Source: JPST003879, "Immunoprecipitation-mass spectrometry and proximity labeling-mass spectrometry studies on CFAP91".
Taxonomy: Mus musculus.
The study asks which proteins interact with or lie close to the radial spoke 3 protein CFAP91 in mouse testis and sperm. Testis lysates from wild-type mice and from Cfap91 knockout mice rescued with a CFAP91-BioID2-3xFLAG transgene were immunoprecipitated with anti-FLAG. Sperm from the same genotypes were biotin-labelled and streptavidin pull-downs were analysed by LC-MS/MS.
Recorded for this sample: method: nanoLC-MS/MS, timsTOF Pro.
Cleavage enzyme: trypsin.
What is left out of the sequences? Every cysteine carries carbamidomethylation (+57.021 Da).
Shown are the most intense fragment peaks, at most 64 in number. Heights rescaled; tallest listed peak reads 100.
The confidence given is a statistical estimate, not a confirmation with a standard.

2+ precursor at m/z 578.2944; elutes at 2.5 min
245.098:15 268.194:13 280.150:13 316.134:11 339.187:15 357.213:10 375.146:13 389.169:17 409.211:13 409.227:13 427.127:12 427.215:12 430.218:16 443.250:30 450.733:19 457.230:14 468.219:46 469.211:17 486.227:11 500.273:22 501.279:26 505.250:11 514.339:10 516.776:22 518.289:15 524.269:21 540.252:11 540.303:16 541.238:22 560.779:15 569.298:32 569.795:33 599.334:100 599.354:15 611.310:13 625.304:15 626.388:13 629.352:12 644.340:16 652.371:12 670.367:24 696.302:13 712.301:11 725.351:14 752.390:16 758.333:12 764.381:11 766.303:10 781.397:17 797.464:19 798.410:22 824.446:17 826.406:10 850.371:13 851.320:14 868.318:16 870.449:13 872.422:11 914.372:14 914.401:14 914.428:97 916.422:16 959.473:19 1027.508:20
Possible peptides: unknown